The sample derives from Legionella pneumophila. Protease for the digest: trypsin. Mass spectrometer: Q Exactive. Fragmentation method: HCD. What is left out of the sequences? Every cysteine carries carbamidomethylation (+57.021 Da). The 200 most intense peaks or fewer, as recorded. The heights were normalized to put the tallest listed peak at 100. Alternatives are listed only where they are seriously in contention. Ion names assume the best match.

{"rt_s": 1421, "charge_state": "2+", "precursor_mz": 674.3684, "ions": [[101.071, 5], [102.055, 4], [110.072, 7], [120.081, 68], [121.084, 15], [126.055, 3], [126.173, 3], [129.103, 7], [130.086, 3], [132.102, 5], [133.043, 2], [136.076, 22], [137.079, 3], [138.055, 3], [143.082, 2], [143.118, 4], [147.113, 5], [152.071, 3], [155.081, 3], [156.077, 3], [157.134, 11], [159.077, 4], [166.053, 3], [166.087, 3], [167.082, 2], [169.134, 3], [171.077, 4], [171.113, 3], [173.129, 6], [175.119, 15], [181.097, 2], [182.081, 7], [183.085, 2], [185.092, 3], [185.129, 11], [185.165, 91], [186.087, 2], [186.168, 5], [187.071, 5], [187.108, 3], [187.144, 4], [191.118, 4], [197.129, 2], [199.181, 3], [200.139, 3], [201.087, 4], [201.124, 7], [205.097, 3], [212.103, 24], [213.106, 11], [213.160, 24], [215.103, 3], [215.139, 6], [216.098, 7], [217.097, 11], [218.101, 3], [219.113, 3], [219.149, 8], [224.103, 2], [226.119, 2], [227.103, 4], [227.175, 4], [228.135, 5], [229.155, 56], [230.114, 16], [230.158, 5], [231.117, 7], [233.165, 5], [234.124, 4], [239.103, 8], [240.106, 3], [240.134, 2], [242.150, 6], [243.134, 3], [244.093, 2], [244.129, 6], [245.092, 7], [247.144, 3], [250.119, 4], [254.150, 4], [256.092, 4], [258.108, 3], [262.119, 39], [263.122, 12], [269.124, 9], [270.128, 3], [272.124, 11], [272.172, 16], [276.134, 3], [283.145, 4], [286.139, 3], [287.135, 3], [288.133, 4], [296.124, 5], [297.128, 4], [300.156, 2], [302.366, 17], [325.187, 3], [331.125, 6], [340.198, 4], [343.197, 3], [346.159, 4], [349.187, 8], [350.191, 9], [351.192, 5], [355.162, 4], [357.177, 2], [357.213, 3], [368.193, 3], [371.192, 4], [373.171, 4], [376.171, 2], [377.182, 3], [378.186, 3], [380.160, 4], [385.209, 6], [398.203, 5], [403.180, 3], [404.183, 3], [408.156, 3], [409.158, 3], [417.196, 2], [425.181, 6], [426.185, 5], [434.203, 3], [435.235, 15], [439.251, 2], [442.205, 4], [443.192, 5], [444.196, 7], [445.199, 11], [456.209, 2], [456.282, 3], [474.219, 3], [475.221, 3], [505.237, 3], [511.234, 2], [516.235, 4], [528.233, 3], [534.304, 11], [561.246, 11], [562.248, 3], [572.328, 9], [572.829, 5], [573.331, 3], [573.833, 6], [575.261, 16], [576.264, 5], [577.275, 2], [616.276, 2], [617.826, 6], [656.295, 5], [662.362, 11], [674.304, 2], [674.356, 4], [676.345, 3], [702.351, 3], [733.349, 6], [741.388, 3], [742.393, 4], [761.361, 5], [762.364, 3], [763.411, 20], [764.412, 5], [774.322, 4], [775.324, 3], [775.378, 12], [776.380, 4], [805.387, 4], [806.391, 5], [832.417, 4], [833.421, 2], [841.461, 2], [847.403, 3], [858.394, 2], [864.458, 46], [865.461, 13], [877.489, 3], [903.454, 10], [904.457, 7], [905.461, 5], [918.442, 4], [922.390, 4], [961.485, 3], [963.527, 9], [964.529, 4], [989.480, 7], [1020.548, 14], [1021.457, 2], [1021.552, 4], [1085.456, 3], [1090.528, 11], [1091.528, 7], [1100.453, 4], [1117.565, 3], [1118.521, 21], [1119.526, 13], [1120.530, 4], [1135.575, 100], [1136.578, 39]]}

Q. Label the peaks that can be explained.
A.
ion	m/z
y1	175.119
y2	272.172
y3	435.235
y4	534.304
y5	662.362
y6	763.411
y7	864.458
y8	963.527
y9	1020.548
y10	1135.575
y11++	617.826
b2	213.160
b4	385.209
y10-H2O	1117.565
a2	185.165
a4	357.213
int. VN(deam)G	272.124
int. VN(deam)GV	371.192
int. N(deam)GVT	373.171
immonium Q	101.071
immonium Y	136.076
immonium Y isotope	137.079
a2 isotope	186.168
y6 isotope	764.412
y7 isotope	865.461
y8 isotope	964.529
y9 isotope	1021.552
y10 isotope	1136.578

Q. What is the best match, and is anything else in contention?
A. LVN(deam)GVTTQVYPR, secure

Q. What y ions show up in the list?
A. y1, y2, y3, y4, y5, y6, y7, y8, y9, y10 and y11.

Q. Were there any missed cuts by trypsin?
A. Count: 0.

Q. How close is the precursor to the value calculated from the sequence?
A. The computed m/z is 674.3670; the error is therefore +2.1 ppm.

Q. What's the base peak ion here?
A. It is y10 at m/z 1135.575: the last 10 residues (NGVTTQVYPR), charge 1+.